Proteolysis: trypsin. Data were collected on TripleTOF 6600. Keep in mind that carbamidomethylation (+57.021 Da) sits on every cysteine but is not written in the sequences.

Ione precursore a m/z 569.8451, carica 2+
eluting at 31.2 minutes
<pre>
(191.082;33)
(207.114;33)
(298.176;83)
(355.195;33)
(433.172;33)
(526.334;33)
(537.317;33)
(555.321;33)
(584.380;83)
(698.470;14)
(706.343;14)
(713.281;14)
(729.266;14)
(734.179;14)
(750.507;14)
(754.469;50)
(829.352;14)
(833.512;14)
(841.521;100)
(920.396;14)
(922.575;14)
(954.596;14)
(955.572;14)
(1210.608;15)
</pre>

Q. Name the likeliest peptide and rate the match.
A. SPISGLPINLK
Confidence in the match: confident

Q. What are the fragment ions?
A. 584.380 y5, 754.469 y7, 841.521 y8, 954.596 y9, 526.334 y10²⁺, 298.176 b3, 555.321 b6

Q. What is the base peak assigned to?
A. Identity of m/z 841.521: y8 - the last 8 residues (SGLPINLK), charge 1+.

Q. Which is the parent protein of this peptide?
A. Enoyl-[acyl-carrier-protein] reductase [NADH], chloroplastic (LOC101501718, A0A1S2YJI5), residues 82 to 92.

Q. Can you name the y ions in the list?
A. y5, y7, y8, y9 and y10.

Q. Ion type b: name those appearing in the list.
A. b3 and b6.